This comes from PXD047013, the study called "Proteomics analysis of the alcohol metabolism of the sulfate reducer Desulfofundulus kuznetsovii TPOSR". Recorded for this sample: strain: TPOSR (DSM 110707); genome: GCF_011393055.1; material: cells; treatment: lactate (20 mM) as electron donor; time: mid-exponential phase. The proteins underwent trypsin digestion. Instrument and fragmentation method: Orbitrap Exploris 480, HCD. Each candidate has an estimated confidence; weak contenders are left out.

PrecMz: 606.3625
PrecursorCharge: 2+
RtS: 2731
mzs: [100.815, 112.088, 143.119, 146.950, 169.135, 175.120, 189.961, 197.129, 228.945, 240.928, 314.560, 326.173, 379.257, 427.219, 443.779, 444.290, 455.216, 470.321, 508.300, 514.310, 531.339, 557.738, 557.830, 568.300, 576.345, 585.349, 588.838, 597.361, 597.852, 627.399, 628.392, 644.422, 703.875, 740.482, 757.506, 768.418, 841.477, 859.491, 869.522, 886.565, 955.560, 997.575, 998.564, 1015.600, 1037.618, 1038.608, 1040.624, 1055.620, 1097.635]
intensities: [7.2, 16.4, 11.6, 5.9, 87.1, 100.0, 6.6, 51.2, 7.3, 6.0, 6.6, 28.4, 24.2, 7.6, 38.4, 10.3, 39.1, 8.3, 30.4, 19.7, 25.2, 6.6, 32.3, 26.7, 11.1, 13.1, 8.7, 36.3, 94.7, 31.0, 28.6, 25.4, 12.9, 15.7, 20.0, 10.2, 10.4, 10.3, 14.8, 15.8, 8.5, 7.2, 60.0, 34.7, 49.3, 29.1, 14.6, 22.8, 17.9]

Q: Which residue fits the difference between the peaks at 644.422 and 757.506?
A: The two peaks differ by 113.084; this matches leucine or isoleucine (L/I), residue mass 113.084.

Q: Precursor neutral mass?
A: Subtract 1.00728 from the m/z and multiply the result by 2: 1210.710 Da.

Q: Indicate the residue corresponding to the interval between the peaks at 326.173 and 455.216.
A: The observed gap, 129.043, agrees with the residue mass of glutamate (E), 129.043.

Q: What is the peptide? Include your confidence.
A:
1. PVEELLSLRR	secure

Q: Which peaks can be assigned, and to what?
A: 112.09 immonium R-NH3, 169.14 a2, 175.12 y1, 197.13 b2, 326.17 b3, 379.26 y6 2+, 427.22 a4, 443.78 y7 2+, 455.22 b4, 508.30 y8 2+, 514.31 y4-NH3, 531.34 y4, 557.83 y9 2+, 568.30 b5, 597.36 prec-H2O 2+, 597.85 prec-NH3 2+, 627.40 y5-NH3, 644.42 y5, 740.48 y6-NH3, 757.51 y6, 768.42 b7, 869.52 y7-NH3, 997.58 y8-H2O, 998.56 y8-NH3, 1015.60 y8, 1097.64 y9-NH3